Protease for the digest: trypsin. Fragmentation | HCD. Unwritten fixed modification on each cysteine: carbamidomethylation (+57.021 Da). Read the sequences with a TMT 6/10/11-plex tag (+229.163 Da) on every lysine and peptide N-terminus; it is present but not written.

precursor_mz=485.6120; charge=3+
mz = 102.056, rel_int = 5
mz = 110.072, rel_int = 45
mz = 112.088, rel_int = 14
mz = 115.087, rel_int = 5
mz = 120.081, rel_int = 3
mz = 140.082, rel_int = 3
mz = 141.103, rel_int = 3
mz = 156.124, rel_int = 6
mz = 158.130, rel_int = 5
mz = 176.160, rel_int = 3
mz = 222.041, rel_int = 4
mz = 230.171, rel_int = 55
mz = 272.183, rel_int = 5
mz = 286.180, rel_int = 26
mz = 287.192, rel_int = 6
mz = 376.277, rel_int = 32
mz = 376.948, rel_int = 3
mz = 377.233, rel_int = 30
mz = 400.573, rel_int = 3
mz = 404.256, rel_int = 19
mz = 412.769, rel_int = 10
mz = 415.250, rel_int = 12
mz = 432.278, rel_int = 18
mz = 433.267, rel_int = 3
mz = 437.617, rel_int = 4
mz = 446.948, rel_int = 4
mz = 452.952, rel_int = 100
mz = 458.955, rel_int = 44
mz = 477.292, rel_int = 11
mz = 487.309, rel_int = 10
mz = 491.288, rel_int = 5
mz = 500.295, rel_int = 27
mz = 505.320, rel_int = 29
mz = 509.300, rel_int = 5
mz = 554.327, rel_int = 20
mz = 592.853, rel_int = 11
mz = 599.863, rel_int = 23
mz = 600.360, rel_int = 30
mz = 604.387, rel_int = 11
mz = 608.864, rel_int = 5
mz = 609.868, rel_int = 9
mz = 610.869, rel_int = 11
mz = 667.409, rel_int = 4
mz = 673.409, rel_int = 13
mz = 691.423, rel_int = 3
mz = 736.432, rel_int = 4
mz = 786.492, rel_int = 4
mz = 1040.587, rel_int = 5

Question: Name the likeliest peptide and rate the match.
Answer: {"GQRLS[Phospho]VEK": "99%"}

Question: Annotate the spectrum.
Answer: 452.95 (prec-98(3+)); 230.17 (whole tag); 376.28 (y1); 377.23 (b5-98(2+)); 505.32 (y2); 286.18 (b3(2+)); 554.33 (b3-17); 112.09 (imm(R-17)); 673.41 (y4-98); 415.25 (b2); 604.39 (y3); 487.31 (y2-18); 287.19 (b1); 491.29 (b7-98(2+)); 102.06 (imm(E)); 667.41 (b4-17); 786.49 (y5-98)

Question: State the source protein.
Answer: Rho GTPase-activating protein 31 (Arhgap31, A6X8Z5), residues 328 to 335.

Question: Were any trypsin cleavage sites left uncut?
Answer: The count is 1, after R3.

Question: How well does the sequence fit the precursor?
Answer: +5.6 ppm, based on a calculated m/z of 485.6093.

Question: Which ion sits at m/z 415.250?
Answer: Assignment for m/z 415.250: b2, i.e. the first 2 residues (GQ), charge 1+.